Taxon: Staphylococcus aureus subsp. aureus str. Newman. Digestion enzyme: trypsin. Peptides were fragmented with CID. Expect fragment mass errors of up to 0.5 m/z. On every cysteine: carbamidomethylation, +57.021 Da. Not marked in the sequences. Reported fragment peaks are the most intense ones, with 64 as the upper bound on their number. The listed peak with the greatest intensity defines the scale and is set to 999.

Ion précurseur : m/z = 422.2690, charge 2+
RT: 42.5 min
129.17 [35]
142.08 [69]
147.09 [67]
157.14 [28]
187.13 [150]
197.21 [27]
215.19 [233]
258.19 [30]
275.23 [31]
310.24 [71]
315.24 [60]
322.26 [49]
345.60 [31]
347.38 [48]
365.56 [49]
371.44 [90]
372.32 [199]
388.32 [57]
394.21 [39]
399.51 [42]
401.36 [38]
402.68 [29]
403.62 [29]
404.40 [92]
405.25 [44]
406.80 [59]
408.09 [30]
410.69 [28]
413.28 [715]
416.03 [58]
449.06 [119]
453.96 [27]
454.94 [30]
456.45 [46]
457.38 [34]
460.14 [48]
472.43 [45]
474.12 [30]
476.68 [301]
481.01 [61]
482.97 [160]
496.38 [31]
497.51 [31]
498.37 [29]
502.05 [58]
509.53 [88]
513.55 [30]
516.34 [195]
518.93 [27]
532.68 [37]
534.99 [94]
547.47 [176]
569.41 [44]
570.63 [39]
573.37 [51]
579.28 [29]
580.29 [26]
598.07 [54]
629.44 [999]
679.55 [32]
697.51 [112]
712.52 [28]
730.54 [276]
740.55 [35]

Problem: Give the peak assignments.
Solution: 129.17 y1-18 | 147.09 y1 | 187.13 a2 | 197.21 b2-18 | 215.19 b2 | 258.19 y2-17 | 275.23 y2 | 310.24 b3-18 | 388.32 y3 | 413.28 prec-18^2 | 456.45 b4 | 516.34 y4 | 569.41 b5 | 629.44 y5 | 679.55 b6-18 | 697.51 b6 | 712.52 y6-18 | 730.54 y6

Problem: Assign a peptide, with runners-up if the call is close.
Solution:
#1 ITIQLQK | 0.99

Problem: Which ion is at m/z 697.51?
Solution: For m/z 697.51, the assignment is b6: the first 6 residues (ITIQLQ), charge 1+.

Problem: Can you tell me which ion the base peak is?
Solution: Identity of m/z 629.44: y5 - the last 5 residues (IQLQK), charge 1+.